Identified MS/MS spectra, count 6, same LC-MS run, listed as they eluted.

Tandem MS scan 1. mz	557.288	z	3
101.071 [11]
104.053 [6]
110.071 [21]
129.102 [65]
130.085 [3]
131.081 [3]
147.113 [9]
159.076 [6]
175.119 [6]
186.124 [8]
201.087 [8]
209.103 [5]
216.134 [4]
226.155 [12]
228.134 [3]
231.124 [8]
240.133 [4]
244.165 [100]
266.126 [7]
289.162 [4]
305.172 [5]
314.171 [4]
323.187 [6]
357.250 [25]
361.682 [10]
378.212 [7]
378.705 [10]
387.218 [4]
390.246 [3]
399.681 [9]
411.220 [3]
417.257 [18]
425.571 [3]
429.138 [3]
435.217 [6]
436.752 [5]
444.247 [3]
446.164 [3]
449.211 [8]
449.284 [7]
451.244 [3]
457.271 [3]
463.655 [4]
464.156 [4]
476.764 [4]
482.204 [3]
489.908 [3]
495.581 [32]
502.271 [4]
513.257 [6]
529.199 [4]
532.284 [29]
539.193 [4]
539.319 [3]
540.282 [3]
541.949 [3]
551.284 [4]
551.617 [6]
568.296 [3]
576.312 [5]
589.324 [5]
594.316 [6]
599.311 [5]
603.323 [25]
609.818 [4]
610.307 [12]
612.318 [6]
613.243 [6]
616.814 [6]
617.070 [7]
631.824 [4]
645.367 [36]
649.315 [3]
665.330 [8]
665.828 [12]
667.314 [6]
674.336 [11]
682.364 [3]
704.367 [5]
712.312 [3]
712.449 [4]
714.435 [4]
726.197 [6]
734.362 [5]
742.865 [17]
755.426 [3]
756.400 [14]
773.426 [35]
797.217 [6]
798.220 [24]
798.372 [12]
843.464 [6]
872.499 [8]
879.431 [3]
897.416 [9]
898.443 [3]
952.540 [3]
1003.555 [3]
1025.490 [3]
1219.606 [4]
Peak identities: y5 (645.367), y6 (773.426), y12+++ (495.581), y4 (532.284), immonium H (110.071), y3 (417.257), y12++ (742.865), y6-NH3 (756.400), y10++ (610.307), y11-NH3++ (665.828), y11++ (674.336), immonium Q (101.071), y6-NH3++ (378.705), b7++ (399.681), b8 (897.416), b2 (186.124), b8++ (449.211), y7 (872.499), y11-H2O++ (665.330), int. HQ (266.126), y6-H2O++ (378.212), immonium M (104.053), b3 (323.187), y1 (175.119), b6 (667.314), precursor-NH3+++ (551.617), b3-H2O (305.172), y7++ (436.752), y12-NH3++ (734.362), y2 (289.162), y10 (1219.606), y6++ (387.218), y8++ (502.271), precursor-H2O+++ (551.284), b4 (451.244), b9 (1025.490), int. VQ (228.134), y6-H2O (755.426), b6-H2O (649.315)
Leading candidate: GKHQSEMVQLDKNR
Reliability: 0.99
Protein match: exo-alpha-sialidase (Amuc_1547, B2ULI1); Protein's organism: Akkermansia muciniphila

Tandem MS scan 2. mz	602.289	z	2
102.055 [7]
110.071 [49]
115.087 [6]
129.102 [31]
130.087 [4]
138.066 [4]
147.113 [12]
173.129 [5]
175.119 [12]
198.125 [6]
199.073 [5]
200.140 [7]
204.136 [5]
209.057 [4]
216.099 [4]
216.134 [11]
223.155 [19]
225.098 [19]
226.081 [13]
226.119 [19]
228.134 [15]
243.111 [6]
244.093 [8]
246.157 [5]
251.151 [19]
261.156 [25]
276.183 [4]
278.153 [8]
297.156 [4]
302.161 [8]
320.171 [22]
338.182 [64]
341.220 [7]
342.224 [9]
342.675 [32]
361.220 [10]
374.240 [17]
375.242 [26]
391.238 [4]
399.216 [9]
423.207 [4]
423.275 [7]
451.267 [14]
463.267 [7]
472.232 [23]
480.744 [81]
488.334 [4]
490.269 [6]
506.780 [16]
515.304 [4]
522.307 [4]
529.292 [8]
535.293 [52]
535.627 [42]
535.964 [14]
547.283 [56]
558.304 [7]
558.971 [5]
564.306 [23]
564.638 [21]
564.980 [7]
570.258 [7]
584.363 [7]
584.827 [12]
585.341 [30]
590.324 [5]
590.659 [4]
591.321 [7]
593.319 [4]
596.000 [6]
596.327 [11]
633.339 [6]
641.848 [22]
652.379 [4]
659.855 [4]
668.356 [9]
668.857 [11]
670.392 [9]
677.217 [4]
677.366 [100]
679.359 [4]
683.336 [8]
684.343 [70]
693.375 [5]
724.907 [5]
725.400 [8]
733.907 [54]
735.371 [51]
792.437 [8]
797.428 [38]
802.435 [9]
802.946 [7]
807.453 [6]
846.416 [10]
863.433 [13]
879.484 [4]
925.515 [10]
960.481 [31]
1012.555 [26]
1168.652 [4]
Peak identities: y9++ (480.744), y7 (735.371), y1-H2O (129.102), y9 (960.481), y9-NH3++ (472.232), b2-H2O (226.081), y8 (863.433), y1 (147.113), b2 (244.093), y2 (278.153), a1 (102.055), y5 (591.321), a2 (216.099), y3 (391.238), y1-NH3 (130.087)
Leading candidate: ENPQGSAEIMK
Reliability: 0.99
Protein match: Peptidase M16 domain protein (Amuc_0576, B2UPD6); Protein's organism: Akkermansia muciniphila
Probable second peptide in the scan: LSHIANGVSKLHGEVSR, 3+, precursor 602.00. Ions: y1 (175.119), b3 (338.182), y3 (361.220), b4 (451.267), b5 (522.307), y5 (547.283), y6 (684.343), b8 (792.437), y7 (797.428), y9 (1012.555), y11 (1168.652)

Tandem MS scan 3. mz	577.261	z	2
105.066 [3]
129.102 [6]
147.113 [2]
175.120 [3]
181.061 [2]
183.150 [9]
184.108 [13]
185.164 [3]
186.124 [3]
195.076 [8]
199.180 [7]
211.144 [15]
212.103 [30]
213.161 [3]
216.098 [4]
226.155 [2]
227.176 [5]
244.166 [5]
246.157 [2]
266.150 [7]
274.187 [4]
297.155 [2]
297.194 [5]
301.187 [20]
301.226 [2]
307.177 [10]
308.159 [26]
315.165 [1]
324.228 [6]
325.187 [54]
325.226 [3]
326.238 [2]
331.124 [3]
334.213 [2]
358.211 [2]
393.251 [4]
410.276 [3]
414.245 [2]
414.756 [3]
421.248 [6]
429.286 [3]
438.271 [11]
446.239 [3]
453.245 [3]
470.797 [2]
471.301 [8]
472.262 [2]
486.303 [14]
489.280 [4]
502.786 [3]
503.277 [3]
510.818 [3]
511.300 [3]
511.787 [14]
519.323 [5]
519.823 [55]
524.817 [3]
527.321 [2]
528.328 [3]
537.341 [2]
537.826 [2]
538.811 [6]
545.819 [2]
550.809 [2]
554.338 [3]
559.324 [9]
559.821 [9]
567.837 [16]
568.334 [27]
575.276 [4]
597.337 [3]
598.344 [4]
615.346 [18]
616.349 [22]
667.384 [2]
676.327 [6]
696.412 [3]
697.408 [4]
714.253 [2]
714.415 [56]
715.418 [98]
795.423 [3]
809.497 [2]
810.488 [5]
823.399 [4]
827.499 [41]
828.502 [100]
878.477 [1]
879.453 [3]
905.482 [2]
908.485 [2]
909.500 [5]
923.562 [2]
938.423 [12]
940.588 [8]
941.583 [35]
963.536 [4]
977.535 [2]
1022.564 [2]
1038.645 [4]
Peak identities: y8 (938.423), y6 (676.327), b2 (216.098), y7 (823.399), y5 (575.276), y1 (175.120), b3 (331.124), y4 (446.239), y2 (246.157)
Leading candidate: SQDFTEAEAR
Reliability: 0.90
Protein match: Sel1 domain protein repeat-containing protein (Amuc_1404, B2UKV4); Protein's organism: Akkermansia muciniphila
Probable second peptide in the scan: NPLIVEGKGPK, 2+, precursor 576.34. Ions: y1 (147.113), b2 (212.103), y2 (244.166), y3 (301.187), b3 (325.187), y4 (429.286), b4 (438.271), y5 (486.303), b5 (537.341), y6 (615.346), y7 (714.415), y8 (827.499), y9 (940.588)

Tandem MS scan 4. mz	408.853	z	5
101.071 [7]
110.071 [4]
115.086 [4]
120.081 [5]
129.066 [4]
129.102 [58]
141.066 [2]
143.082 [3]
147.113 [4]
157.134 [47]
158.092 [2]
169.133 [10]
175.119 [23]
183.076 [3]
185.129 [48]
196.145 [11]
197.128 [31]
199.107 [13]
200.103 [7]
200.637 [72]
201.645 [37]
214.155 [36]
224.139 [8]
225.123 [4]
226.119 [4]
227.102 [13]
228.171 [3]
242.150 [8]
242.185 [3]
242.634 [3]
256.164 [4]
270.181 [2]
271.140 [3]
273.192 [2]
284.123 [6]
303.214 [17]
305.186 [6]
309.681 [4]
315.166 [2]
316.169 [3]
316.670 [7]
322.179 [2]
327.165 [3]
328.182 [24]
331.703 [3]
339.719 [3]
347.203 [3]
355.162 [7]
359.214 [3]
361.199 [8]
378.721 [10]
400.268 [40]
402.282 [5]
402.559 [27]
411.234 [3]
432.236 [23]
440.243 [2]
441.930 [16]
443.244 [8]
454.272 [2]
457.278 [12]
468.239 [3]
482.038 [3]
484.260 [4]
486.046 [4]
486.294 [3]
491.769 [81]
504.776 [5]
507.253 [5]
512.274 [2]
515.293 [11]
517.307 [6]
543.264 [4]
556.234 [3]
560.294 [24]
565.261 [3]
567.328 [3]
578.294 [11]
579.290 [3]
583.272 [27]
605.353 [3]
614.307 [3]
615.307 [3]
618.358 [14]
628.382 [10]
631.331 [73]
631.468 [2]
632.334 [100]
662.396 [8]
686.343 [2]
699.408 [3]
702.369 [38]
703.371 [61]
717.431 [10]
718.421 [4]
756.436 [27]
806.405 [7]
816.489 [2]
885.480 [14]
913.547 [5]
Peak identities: y3++ (201.645), y1 (175.119), y2 (303.214), y12+++ (441.930), y5 (618.358), y8++ (457.278), y6 (717.431), y12++ (662.396), immonium Q (101.071), y4 (517.307), y8+++ (305.186), y3 (402.282), immonium F (120.081), y8 (913.547), y5++ (309.681), y6++ (359.214), y6-H2O (699.408), y11-NH3++ (605.353), b2 (228.171), y15+++ (567.328), y7 (816.489), y1-NH3 (158.092)
Leading candidate: VKIKFTPQGKPVVTDVKR
Reliability: 0.90
Protein match: Small ribosomal subunit protein uS8 (rpsH, B2UQM4); Protein's organism: Akkermansia muciniphila
Probable second peptide in the scan: LAAQAWR, 2+, precursor 408.23. Ions: b2 (185.129), b3 (256.164), y2 (361.199), y3 (432.236), y4 (560.294), y5 (631.331), y6 (702.369)

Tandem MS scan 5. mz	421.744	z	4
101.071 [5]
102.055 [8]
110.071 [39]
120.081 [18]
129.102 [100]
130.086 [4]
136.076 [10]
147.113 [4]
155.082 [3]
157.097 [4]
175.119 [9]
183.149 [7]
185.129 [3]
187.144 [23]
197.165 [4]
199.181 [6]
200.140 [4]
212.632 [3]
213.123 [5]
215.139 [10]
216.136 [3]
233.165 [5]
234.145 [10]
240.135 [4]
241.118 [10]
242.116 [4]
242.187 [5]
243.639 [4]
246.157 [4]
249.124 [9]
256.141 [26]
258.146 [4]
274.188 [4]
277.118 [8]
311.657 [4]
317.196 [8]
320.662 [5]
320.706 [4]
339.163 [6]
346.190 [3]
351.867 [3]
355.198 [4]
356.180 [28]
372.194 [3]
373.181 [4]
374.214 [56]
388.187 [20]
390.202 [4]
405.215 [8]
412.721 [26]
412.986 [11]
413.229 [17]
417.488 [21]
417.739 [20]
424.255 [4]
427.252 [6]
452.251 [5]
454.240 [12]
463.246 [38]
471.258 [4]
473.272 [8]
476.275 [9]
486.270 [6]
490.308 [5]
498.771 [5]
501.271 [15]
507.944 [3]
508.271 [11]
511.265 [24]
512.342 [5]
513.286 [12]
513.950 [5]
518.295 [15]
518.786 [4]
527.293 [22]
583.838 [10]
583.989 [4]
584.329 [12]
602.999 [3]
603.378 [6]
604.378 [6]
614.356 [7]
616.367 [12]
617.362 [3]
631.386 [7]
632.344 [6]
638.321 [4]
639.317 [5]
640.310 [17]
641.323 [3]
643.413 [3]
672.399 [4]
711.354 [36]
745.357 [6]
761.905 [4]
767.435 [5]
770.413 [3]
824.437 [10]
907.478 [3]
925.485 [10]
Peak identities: y4 (374.214), immonium H (110.071), y9++ (463.246), y7 (711.354), y7++ (356.180), y5++ (256.141), y8++ (412.721), y5 (511.265), int. TL-CO (187.144), y10++ (527.293), precursor-NH3++++ (417.488), precursor-NH3++++ isotope (417.739), b3-NH3 (388.187), immonium F (120.081), y6 (640.310), b4-NH3 (501.271), b4 (518.295), y9-H2O++ (454.240), y8 (824.437), y11++ (583.838), y9 (925.485), b2-NH3 (241.118), int. TL (215.139), y13+++ (476.275), int. EF-CO (249.124), y1 (175.119), b3 (405.215), int. EF (277.118), immonium E (102.055), y3 (317.196), b5-NH3 (614.356), b5 (631.386), y12+++ (427.252), int. LK (242.187), y6++ (320.662), y6-H2O++ (311.657), y2 (246.157), int. EFI (390.202), y10-NH3++ (518.786), b2 (258.146), b2-H2O (240.135), int. LA (185.129), y9-H2O (907.478), int. EFI-H2O (372.194), y10+++ (351.867)
Leading candidate: KEFILKTLAEHGAAR
Reliability: 0.99
Protein match: Transcriptional regulator, DeoR family (Amuc_0468, B2UNT6); Protein's organism: Akkermansia muciniphila

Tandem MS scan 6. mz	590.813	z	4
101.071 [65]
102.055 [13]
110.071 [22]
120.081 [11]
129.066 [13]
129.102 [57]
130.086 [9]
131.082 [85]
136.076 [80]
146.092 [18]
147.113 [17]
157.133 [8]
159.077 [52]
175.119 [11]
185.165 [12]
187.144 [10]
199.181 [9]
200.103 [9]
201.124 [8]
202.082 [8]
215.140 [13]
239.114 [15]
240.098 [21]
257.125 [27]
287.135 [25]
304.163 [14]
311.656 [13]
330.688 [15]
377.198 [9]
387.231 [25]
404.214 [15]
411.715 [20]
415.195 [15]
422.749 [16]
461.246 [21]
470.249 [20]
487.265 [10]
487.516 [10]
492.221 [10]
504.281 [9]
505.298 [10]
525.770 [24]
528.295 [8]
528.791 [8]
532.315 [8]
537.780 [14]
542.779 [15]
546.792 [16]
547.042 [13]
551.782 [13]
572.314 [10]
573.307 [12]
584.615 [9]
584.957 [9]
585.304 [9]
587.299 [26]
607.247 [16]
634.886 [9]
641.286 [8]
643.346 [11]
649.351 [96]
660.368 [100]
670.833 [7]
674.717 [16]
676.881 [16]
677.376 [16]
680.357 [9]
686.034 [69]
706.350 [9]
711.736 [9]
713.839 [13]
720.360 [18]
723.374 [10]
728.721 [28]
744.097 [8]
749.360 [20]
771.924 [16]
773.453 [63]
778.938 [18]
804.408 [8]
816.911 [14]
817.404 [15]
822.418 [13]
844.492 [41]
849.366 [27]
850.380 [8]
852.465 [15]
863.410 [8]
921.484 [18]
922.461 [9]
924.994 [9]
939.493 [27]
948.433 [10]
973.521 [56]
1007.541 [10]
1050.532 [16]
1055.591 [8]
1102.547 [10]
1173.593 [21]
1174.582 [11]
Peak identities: y7 (660.368), y19+++ (649.351), a2 (131.082), immonium Y (136.076), immonium Q (101.071), y8 (773.453), y1-H2O (129.102), y19++ (973.521), b2 (159.077), y9 (844.492), y8++ (387.231), b3 (287.135), y1 (147.113), y9++ (422.749), y4 (404.214), b4 (415.195), y7++ (330.688), immonium E (102.055), y7-NH3 (643.346), y18++ (924.994), y10++ (504.281), y1-NH3 (130.086), y5 (532.315)
Leading candidate: SAQQPAVRLEGESYALAGKAGEK
Reliability: 0.99
Protein match: Carboxynorspermidine/carboxyspermidine decarboxylase (Amuc_1657, B2UM32); Protein's organism: Akkermansia muciniphila

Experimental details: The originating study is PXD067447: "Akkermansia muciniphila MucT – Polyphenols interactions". Source species: Akkermansia muciniphila ATCC BAA-835. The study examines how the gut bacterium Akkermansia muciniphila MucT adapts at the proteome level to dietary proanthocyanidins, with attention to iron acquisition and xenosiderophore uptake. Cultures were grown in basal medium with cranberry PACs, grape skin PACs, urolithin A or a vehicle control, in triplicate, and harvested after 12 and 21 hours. Sample details: strain: MucT (ATCC BAA-835); material: cells; medium: basal medium; treatment: vehicle control; time: 21 h. enzyme=trypsin. Fragment spectra were generated by HCD and measured on Orbitrap Exploris 480.